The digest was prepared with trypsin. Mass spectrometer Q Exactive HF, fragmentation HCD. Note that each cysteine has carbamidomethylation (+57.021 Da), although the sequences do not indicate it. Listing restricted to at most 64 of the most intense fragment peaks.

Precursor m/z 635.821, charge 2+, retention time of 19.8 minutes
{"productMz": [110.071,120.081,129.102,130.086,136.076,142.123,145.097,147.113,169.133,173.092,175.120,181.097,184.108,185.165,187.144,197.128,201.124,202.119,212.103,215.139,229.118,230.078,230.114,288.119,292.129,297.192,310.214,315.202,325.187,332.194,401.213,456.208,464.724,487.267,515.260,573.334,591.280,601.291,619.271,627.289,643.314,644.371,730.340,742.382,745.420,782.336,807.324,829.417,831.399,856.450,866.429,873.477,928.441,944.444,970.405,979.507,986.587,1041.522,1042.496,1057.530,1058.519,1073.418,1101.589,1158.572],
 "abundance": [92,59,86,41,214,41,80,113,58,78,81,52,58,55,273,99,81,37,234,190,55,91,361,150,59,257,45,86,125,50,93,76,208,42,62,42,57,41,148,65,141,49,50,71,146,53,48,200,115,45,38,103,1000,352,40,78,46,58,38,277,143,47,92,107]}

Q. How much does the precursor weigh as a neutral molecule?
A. First m/z − 1.00728, then × 2: 1269.627 Da.

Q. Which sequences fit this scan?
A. AGTLPTEQYYK
Reliability: 0.99

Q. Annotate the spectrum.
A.
129.102 y1-H2O+
130.086 y1-NH3+
136.076 imm. Y
147.113 y1+
187.144 int. TL-CO
197.128 int. TL-H2O
202.119 a3+
212.103 b3-H2O+
215.139 int. TL
230.114 b3+
292.129 int. QY
325.187 b4-H2O+
456.208 y3-NH3+
464.724 y7++
601.291 y4+
619.271 int. PTEQY
730.340 y5+
782.336 int. PTEQYY
928.441 y7+
944.444 b9-NH3+
1041.522 y8+

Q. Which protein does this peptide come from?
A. Serotransferrin (F2P81_000588, A0A6A4TNT9), residues 1926 to 1936; number of other genes with the same peptide: 2.

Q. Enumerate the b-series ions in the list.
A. b3.